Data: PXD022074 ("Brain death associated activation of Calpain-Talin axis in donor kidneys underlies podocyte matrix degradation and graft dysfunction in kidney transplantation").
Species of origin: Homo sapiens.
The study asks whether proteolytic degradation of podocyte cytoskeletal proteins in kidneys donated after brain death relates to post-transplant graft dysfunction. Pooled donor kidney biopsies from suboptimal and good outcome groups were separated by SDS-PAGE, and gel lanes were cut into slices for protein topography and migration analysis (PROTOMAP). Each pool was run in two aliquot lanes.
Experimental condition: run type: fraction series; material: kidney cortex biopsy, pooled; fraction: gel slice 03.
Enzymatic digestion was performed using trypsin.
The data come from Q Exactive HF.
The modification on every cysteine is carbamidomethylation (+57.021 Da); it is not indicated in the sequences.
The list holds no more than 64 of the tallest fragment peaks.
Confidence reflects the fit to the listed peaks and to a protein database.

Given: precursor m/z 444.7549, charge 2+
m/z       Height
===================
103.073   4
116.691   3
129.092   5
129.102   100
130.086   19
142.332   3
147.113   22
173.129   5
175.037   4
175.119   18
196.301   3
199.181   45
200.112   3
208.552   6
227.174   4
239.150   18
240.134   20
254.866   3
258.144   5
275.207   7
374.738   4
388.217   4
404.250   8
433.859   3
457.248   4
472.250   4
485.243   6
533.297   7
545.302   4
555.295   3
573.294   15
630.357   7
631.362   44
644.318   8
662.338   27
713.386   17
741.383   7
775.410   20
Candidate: IIEEEKK [almost certain]
Modifications: none | Calculated mass: 887.4964 Da | Mass error: -1.3 ppm | Cleavages seen: 6 of 6 | Precursor neutral mass: 887.495 Da | Order taken from the database: none
Peak labels: y1-H2O = 129.102; y1-NH3 = 130.086; y1 = 147.113; a2 = 199.181; b2 = 227.174; y4-H2O(2+) = 258.144; y2 = 275.207; y6(2+) = 388.217; y3 = 404.250; y4 = 533.297; y5-H2O = 644.318; y5 = 662.338; y6 = 775.410